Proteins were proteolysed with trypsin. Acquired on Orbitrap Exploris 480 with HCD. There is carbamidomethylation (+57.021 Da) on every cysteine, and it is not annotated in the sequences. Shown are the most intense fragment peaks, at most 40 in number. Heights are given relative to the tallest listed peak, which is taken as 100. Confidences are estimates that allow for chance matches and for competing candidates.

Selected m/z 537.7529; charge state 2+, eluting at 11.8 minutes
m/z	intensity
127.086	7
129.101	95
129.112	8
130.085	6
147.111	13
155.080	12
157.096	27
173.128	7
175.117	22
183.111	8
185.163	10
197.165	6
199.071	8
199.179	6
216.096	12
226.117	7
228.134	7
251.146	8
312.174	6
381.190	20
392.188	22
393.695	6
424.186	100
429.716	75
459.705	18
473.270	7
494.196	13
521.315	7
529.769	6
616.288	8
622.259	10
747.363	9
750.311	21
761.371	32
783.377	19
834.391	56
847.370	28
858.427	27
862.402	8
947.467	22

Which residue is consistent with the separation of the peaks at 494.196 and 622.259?
A gap of 128.063 fits glutamine (Q), residue mass 128.059.

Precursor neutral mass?
In daltons, 1073.491, from (m/z − 1.00728) × 2.

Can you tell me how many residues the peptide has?
Residues: 11.

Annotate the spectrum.
y1 175.117, y4 494.196, y5 622.259, y7 750.311, y8 847.370, y8++ 424.186, y9++ 459.705, b2 157.096, b3 228.134, y8-CH4SO++ 392.188, a2 129.101, int. PG-CO 127.086, int. PG 155.080, int. APG 226.117, immonium R 129.112

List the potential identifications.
{"GVAPGAQGM[+15.9949]DR": 0.99}

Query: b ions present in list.
b2 and b3.

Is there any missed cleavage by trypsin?
No missed cleavages.